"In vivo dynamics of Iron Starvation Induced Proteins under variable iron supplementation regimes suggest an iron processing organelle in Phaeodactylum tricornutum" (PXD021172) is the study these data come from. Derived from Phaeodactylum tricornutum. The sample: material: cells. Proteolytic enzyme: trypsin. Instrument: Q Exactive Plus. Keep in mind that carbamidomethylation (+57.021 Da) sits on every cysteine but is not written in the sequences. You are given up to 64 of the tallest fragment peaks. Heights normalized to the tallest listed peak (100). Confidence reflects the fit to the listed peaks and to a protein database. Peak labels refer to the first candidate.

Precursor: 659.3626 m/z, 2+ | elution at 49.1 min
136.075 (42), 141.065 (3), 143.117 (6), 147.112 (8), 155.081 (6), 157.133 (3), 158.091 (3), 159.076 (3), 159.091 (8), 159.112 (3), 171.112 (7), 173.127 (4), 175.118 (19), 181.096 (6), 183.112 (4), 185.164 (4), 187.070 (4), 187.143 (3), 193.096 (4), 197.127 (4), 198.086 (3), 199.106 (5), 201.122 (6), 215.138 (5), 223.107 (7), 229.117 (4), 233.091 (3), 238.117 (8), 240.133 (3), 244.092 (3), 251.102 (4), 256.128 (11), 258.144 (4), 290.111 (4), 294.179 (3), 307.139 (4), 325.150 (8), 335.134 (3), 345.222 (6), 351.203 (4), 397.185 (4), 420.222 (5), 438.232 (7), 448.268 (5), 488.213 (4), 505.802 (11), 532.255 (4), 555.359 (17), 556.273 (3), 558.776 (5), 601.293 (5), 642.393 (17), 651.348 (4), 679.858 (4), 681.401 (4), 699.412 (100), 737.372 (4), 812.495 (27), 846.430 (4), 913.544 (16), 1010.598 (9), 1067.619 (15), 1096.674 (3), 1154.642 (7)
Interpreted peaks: 175.12: y1 +R | 345.22: y3 +GL | 555.36: y5 +PI | 642.39: y6 +S | 699.41: y7 +G | 812.50: y8 +L | 913.54: y9 +T | 1010.60: y10 +P | 505.80: y10 2+ | 1067.62: y11 +G | 1154.64: y12 +S | 251.10: b2 +YS | 158.09: y1-NH3 | 681.40: y7-H2O | 448.27: y9-H2O 2+ | 233.09: b2-H2O | 290.11: b3-H2O | 488.21: b5-H2O | 601.29: b6-H2O | 223.11: a2 | 143.12: int LG-CO | 155.08: int GP | 171.11: int LG | 181.10: int PT-H2O | 187.14: int TL-CO | 197.13: int TL-H2O | 199.11: int PT | 215.14: int TL | 238.12: int GPT-H2O | 240.13: int LGS-H2O | 256.13: int GPT | 258.14: int LGS | 136.08: imm Y
Proposed sequence: YSGPTLGSPIGLR
Est. probability: 99%
Molecular formula: C59H96N16O18
Theoretical neutral mass: 1316.7089 Da
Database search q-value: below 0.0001
Taxon: Phaeodactylum tricornutum